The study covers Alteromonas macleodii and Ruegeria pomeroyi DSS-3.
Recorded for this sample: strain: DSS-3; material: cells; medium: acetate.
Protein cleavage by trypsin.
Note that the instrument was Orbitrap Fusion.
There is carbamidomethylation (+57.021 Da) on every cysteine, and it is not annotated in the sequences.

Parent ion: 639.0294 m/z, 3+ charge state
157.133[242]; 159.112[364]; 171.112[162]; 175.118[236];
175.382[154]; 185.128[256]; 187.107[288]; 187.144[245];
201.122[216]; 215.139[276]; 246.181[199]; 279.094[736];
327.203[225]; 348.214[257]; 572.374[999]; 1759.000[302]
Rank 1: SVTINATVDESLIGGLVVK (prob. 60%)
Precursor neutral mass: 1914.066 Da
Labelled peaks:
157.133[242] <?>; 159.112[364] <a2>; 171.112[162] <?>; 175.118[236] <?>;
175.382[154] <?>; 185.128[256] <?>; 187.107[288] <b2>; 187.144[245] <?>;
201.122[216] <?>; 215.139[276] <?>; 246.181[199] <y2>; 279.094[736] <?>;
327.203[225] <internal GGLV>; 348.214[257] <?>; 572.374[999] <y6>; 1759.000[302] <?>